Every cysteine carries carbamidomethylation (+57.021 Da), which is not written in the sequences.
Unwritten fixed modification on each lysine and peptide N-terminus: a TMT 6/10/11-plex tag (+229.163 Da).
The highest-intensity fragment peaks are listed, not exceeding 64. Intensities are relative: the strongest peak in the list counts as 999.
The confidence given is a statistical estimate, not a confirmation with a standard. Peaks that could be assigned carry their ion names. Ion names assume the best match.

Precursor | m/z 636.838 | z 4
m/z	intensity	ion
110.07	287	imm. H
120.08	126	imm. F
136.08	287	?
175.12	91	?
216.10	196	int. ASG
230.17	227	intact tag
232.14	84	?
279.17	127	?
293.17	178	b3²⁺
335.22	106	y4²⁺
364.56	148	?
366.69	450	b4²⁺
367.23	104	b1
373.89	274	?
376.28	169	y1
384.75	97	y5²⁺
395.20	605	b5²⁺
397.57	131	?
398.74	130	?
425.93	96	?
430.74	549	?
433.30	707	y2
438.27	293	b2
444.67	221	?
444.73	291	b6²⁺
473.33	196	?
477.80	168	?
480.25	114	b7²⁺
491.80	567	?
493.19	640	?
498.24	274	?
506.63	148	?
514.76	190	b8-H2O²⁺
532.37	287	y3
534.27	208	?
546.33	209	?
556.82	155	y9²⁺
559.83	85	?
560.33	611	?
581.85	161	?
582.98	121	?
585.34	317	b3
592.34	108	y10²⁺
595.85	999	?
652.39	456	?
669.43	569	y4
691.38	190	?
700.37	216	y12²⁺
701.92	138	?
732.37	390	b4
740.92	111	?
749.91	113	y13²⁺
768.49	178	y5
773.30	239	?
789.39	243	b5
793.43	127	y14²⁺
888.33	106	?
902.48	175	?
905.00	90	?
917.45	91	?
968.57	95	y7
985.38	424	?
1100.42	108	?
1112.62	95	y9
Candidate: HAFM(ox)GVASVESASGEAVHVGK [0.99]
Calculated monoisotopic mass: 2543.3208 Da
Share of listed intensity explained: 45%
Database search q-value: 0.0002
Organism: Felis catus
Neutral mass: 2543.323 Da

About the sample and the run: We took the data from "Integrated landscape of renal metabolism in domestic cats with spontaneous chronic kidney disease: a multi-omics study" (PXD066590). The sample is from Felis catus. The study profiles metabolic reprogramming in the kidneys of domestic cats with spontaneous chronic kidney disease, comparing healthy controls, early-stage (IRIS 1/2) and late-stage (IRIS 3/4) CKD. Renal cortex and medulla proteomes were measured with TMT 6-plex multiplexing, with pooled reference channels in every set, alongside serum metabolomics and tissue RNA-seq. Conditions of this sample: material: kidney medulla. Digestion enzyme: trypsin. Instrument: Orbitrap Fusion Lumos.